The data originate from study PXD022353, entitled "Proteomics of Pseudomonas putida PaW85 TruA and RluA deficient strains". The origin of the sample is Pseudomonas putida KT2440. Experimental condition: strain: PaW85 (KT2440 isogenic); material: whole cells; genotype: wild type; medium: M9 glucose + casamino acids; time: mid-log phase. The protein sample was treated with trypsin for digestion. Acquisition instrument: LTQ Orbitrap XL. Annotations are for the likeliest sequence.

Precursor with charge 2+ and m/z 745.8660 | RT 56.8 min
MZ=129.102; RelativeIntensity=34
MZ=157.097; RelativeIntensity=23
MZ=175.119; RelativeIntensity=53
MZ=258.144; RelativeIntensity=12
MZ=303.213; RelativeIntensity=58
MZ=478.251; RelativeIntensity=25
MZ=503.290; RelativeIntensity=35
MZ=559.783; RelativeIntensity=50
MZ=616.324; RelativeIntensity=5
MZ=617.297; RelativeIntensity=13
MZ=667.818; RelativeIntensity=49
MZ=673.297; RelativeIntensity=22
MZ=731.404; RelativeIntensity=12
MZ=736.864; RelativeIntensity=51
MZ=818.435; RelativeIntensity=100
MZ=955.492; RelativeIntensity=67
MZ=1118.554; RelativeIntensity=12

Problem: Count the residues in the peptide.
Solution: Residues: 13.

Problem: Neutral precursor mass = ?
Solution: 1489.717 Da. Working: subtract the proton mass 1.00728 from the m/z, then multiply by 2.

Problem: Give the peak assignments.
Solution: 129.102 = a2, 157.097 = b2, 175.119 = y1, 258.144 = b3, 303.213 = y2, 478.251 = y8²⁺, 503.290 = y4, 559.783 = y9²⁺, 617.297 = y10²⁺, 667.818 = y11²⁺, 673.297 = b6, 731.404 = y6, 736.864 = parent-H2O²⁺, 818.435 = y7, 955.492 = y8, 1118.554 = y9

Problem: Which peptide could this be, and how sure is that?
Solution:
1. GVTDYHSLDAEKR - firm, 99%